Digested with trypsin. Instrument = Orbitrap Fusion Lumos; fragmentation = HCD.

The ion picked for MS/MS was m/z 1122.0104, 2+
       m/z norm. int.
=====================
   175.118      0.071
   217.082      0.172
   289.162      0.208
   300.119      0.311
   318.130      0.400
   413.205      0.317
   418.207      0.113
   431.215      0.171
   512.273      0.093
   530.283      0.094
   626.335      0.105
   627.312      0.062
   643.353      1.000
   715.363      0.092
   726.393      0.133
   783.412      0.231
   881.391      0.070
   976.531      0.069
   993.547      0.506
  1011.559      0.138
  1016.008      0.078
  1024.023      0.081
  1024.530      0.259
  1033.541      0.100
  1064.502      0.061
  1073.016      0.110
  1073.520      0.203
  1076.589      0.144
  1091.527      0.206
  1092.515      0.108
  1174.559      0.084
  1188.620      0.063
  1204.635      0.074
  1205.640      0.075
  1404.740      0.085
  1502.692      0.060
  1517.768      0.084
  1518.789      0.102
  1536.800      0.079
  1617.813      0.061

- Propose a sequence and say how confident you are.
  #1 SETLVNAQQT[Phospho]PLGT[Phospho]PKENR (prob. 99%)

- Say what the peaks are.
  y1 175.118 | b2 217.082 | y2 289.162 | b3-H2O 300.119 | b3 318.130 | b4-H2O 413.205 | y3 418.207 | b4 431.215 | b5-H2O 512.273 | b5 530.283 | y5-NH3 626.335 | y5 643.353 | b7 715.363 | y6-H3PO4 726.393 | y7-H3PO4 783.412 | y7 881.391 | y9-H3PO4 993.547 | prec-H3PO4²⁺ 1073.016 | y9-H2O 1073.520 | y9 1091.527 | y10-H3PO4 1174.559 | b14-H3PO4 1502.692

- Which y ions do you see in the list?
  y1, y2, y3, y5, y7 and y9.